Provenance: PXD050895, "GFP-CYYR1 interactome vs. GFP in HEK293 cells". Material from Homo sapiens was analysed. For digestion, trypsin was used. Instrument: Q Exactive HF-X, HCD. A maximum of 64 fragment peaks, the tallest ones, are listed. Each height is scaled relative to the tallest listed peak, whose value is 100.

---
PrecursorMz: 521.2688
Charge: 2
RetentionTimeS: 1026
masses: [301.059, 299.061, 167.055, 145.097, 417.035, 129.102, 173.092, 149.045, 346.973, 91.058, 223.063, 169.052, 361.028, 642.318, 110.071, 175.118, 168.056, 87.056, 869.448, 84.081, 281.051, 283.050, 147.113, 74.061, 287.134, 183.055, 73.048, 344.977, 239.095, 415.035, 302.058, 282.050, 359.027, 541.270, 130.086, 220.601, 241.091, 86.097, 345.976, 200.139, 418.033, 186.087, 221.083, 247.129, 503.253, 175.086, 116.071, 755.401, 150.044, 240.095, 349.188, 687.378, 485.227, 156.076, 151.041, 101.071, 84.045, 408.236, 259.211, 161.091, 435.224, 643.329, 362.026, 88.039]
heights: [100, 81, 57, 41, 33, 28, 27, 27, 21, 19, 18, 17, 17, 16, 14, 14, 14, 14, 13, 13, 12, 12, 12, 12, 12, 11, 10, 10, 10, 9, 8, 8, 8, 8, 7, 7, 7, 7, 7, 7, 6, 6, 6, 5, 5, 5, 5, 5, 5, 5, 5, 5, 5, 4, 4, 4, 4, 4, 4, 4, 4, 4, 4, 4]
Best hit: TANLTGHAEK
Confidence: 0.99
Calculated mass: 1040.5251 Da; Precursor mass error: -1.9 ppm; Bond coverage: 5 of 9; Organism: Homo sapiens
Assigned peaks:
m/z 74.061: a1
m/z 84.045: Imm-E-H2O
m/z 84.081: Imm-K-NH3
m/z 86.097: Imm-L/I
m/z 87.056: Imm-N
m/z 110.071: Imm-H
m/z 129.102: y1-H2O
m/z 130.086: y1-NH3
m/z 145.097: a2
m/z 147.113: y1
m/z 173.092: b2
m/z 287.134: b3
m/z 435.224: y8++
m/z 541.270: y5
m/z 642.318: y6
m/z 755.401: y7
m/z 869.448: y8